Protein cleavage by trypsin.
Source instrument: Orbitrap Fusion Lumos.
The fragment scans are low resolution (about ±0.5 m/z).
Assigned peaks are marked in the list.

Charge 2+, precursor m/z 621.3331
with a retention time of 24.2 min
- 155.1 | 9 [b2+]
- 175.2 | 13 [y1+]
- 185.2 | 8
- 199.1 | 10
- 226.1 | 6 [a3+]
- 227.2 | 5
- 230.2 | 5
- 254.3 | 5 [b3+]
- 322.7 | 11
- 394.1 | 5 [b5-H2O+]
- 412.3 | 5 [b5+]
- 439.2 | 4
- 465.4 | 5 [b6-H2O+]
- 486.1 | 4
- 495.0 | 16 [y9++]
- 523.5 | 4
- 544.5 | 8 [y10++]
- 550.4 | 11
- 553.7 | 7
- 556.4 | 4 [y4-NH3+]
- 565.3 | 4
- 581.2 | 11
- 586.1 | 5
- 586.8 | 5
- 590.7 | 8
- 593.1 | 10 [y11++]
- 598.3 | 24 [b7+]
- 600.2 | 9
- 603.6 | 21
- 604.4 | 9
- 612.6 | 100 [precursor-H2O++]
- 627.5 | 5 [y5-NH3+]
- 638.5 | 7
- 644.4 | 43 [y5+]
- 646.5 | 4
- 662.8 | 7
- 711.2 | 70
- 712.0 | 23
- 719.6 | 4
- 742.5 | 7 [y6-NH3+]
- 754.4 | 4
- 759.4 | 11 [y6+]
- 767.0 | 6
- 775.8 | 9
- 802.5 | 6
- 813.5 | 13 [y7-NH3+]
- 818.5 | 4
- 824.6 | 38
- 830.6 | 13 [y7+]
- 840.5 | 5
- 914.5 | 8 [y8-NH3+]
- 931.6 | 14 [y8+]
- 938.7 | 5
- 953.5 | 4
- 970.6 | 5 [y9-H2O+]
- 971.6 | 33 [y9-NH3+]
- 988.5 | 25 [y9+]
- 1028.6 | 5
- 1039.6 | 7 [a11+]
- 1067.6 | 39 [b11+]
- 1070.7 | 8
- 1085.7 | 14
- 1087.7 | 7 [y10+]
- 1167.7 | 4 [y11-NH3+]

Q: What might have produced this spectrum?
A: GPVGTADALRER
P(correct): 99%

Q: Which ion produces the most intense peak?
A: Peak at m/z 612.6, assigned precursor-H2O++: the whole peptide after loss of water.

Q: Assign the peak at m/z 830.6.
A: The ion y7+ gives the peak at m/z 830.6; it corresponds to the last 7 residues (ADALRER), charge 1+.

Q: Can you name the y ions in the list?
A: y1, y5, y6, y7, y8, y9, y10 and y11.